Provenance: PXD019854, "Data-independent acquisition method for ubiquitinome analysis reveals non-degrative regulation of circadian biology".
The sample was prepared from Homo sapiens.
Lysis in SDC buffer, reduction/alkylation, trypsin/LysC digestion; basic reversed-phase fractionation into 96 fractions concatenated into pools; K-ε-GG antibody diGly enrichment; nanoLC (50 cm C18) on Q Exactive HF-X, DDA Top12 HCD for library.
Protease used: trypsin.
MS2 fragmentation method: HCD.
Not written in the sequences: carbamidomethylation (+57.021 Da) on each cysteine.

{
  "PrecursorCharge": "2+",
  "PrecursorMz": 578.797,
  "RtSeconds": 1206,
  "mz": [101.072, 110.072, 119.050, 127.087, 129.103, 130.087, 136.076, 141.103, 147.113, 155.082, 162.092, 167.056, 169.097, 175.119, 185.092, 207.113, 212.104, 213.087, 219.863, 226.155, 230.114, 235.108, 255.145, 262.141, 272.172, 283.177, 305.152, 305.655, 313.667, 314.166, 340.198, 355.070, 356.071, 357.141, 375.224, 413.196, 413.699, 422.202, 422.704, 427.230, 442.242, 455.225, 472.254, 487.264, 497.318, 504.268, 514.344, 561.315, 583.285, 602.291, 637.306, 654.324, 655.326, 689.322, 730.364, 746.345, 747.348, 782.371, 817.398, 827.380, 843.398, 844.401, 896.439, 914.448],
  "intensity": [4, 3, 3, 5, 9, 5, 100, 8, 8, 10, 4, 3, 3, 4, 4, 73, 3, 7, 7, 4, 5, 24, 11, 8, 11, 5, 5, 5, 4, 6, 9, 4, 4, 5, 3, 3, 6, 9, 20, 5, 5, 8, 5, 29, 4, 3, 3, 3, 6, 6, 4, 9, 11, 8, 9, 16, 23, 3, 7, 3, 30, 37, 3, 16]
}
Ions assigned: y1 +K (147.113), y2 +D (262.141), y3 +L (375.224), y4 +E (504.268), y6 +PE (730.364), y7 +S (817.398), y8 +P (914.448), b2 +K(gg)P (340.198), b3 +S (427.230), b6 +PEE (782.371), y1-H2O (129.103), y1-NH3 (130.087), y8-H2O (896.439)
Candidate: K(gg)PSPEELDK
Confidence in the match: 0.90
Modifications: a diglycine remnant of ubiquitin on K1; Chemical formula: C49H81N13O19; Share of listed intensity explained: 13%; Backbone bonds with an ion: 7 of 8; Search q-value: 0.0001; Taxon: Homo sapiens; Precursor neutral mass: 1155.579 Da; Residues whose order the peaks leave open: P4-E5